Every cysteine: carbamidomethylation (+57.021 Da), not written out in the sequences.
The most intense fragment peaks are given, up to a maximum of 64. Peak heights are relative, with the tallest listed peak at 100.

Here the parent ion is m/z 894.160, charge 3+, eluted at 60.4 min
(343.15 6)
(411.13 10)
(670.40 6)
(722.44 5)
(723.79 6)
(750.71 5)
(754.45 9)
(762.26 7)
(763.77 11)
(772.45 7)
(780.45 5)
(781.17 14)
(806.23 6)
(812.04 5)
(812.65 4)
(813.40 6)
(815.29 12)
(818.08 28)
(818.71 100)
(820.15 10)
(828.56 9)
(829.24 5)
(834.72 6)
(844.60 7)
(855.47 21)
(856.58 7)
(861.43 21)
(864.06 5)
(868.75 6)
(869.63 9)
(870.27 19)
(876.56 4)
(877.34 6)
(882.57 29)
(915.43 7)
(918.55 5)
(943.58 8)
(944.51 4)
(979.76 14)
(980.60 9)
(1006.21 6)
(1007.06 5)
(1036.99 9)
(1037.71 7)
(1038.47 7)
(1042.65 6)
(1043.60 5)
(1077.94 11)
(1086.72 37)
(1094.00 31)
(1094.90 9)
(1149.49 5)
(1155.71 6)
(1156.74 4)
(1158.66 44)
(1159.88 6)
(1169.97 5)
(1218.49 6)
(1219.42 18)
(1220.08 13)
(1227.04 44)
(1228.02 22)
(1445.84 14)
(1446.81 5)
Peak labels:
m/z 343.15: y(3) +VPK
m/z 670.40: y(7)
m/z 943.58: y(9) +SW
m/z 1042.65: y(10) +V
m/z 1155.71: y(11) +I
m/z 818.08: y(15)^2
m/z 1037.71: y(19)^2
m/z 411.13: b(3) +CSY
m/z 763.77: b(13)^2
m/z 820.15: b(14)^2 +I
m/z 869.63: b(15)^2 +V
m/z 1006.21: b(17)^2 +SW
m/z 1219.42: b(22)^2
m/z 915.43: b(8)-18
m/z 944.51: y(9) iso1
m/z 1043.60: y(10) iso1
m/z 1156.74: y(11) iso1
Top candidate: CSYVPTKPIKHTIIVSWGGVNVPK (strong, 90%)
Cleavages seen: 9 of 23
Protein match: Filamin-C (Flnc, Q8VHX6)
Position in protein: 729-752
Protein's organism: Mus musculus
Neutral mass: 2679.458 Da

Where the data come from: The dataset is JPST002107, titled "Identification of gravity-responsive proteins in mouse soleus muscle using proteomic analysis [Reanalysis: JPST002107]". In terms of species, the sample is from Mus musculus. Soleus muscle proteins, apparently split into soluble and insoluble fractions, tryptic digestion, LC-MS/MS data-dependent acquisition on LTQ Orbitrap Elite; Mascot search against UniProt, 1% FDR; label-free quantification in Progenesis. Protein cleavage by trypsin. Spectra were acquired on LTQ Orbitrap Elite. Low-resolution MS/MS; allow 0.5 m/z on fragment masses.